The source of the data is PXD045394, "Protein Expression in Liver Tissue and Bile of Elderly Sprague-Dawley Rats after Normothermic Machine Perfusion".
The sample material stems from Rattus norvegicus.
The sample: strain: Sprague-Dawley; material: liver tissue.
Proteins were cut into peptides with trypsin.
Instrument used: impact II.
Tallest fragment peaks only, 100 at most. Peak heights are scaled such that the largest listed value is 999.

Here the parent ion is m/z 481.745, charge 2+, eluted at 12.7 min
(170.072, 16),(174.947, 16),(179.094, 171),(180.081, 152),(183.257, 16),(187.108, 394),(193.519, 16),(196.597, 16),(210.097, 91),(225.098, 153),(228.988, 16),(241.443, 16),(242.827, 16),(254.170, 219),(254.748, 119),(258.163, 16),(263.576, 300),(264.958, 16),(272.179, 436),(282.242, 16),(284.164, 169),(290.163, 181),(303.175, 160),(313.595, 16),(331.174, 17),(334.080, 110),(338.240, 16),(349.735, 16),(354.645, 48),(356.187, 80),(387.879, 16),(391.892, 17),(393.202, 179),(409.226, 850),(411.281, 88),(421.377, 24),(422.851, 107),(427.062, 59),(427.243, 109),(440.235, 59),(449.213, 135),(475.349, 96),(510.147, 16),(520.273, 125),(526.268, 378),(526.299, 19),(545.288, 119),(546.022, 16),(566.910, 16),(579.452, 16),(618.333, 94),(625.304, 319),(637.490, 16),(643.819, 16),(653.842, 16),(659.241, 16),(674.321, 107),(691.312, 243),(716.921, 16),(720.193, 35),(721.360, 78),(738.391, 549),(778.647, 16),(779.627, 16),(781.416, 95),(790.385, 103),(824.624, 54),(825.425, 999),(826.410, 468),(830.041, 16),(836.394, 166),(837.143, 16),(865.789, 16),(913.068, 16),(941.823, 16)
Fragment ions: 225.098 b2 | 303.175 y2 | 409.226 b4 | 440.235 y3 | 625.304 y5 | 721.360 y6-NH3 | 738.391 y6
Match: SHLANHQR - 0.70; or HSLANHQR - 0.10; or other - 0.20
Observed mass: 961.475 Da